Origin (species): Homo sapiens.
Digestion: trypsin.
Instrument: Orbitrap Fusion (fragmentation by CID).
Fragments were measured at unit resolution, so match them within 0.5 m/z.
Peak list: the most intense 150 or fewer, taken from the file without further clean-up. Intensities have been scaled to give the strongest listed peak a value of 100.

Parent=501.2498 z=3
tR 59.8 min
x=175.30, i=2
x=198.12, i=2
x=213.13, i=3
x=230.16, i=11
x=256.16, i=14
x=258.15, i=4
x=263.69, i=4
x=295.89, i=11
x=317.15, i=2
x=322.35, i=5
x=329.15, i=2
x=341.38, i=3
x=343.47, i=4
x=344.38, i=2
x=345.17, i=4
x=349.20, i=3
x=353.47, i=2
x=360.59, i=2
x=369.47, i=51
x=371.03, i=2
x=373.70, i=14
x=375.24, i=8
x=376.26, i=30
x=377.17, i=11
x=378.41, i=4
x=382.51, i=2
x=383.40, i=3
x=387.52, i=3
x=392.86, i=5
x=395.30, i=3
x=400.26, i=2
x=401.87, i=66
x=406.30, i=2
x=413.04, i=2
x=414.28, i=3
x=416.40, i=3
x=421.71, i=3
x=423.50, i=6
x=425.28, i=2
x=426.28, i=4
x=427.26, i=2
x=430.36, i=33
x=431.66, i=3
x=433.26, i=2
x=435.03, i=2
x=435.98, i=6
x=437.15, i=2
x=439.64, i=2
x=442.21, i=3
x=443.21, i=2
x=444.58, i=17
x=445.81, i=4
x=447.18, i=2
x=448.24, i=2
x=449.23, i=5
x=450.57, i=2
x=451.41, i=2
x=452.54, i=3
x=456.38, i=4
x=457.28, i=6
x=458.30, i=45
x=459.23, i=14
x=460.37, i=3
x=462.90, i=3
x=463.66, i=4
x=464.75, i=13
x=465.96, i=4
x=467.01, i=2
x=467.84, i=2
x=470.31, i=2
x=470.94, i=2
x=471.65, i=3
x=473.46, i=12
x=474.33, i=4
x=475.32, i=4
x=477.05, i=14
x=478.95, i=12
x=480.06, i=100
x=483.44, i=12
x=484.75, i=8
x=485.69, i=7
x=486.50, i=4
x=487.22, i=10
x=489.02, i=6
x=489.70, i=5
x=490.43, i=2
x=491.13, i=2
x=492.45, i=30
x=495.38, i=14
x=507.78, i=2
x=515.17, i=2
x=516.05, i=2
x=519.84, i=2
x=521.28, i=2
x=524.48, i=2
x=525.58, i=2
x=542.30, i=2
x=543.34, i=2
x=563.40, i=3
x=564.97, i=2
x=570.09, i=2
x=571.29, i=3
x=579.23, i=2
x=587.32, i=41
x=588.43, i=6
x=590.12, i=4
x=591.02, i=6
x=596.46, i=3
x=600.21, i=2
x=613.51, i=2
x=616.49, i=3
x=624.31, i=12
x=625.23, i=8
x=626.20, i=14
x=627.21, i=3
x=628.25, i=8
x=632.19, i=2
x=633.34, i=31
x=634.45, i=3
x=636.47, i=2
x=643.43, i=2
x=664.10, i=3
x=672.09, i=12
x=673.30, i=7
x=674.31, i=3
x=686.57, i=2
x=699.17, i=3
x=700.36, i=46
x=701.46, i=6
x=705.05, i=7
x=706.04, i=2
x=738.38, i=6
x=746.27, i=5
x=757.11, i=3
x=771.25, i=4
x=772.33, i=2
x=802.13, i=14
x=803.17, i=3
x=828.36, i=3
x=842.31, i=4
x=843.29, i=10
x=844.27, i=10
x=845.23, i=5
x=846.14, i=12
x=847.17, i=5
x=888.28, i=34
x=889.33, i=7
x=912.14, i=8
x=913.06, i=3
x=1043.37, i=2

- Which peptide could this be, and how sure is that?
  (tmt)-DLELPDMHM(ox)R (99%)

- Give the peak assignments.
  y4++: 295.89
a1: 317.15
b1: 345.17
y6++: 401.87
a2: 430.36
b2 or y7++: 458.30
y3: 459.23
y3 13C: 460.37
precursor-H2O+++: 495.38
b3: 587.32
b3 13C: 588.43
b4: 700.36
b4 13C: 701.46

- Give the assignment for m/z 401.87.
  The peak at m/z 401.87 comes from y6++, that is, the last 6 residues (PDMHMR), charge 2+.

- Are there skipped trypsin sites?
  Zero.